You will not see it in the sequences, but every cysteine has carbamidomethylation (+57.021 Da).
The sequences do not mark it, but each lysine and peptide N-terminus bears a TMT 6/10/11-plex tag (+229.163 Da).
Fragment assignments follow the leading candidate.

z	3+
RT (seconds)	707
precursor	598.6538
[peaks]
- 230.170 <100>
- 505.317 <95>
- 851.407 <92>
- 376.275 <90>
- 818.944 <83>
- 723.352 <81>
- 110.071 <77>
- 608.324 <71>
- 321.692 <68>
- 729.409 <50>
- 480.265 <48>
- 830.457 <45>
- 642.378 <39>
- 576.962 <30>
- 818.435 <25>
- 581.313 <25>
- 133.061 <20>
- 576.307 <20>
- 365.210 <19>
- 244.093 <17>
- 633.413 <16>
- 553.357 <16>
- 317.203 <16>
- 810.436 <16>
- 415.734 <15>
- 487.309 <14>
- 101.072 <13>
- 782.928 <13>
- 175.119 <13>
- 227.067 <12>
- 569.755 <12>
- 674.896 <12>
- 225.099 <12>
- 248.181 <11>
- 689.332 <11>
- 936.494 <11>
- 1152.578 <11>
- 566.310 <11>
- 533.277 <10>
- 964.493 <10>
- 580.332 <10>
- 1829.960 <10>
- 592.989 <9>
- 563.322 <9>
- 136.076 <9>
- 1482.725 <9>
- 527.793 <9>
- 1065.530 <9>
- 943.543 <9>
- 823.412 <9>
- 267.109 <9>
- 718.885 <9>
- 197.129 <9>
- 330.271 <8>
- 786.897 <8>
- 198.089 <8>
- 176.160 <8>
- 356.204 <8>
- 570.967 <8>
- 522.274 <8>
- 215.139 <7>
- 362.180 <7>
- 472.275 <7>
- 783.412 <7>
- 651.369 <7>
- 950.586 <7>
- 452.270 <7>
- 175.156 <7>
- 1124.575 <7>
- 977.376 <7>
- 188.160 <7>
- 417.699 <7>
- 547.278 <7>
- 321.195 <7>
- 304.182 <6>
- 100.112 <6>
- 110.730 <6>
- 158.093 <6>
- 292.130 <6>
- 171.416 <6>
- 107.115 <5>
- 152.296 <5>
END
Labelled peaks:
mz,ion
101.072,imm. Q
110.071,imm. H
136.076,imm. Y
197.129,IT-H2O internal
215.139,IT internal
225.099,SH internal
230.170,tag ion
244.093,QN(deam) internal
267.109,HE internal
292.130,YQ internal
317.203,b1
321.692,y3++
356.204,y4-H2O++
365.210,y4++
376.275,y1
415.734,y5++
452.270,a2
472.275,y6++
480.265,b2
487.309,y2-H2O
505.317,y2
527.793,y7-NH3++
580.332,a3
608.324,b3
642.378,y3
723.352,b4
729.409,y4
823.412,a5
830.457,y5
851.407,b5
936.494,a6
943.543,y6
964.493,b6
1065.530,b7
1124.575,a8
1152.578,b8
Best match: SYQN(deam)QITSHEK
P(correct): 0.99
Chemical formula: C72[13C]8H126N18[15N]2O26 | Share of listed intensity explained: 66% | Bonds covered: 10 of 10 | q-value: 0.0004 | From protein: MIA SH3 domain ER export factor 2 (MIA2, A0A8V0XYE4) | Location: 1032-1042 | Measured neutral mass: 1792.940 Da | Residues the ladder does not order: none

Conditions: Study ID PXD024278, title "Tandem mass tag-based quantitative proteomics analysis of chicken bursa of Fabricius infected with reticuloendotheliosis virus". This sample is of Gallus gallus origin. Sample conditions: strain: specific-pathogen-free chicken; material: bursa of Fabricius; fraction: 5. The peptides result from digestion with trypsin. Instrument: Q Exactive Plus; fragmentation: HCD.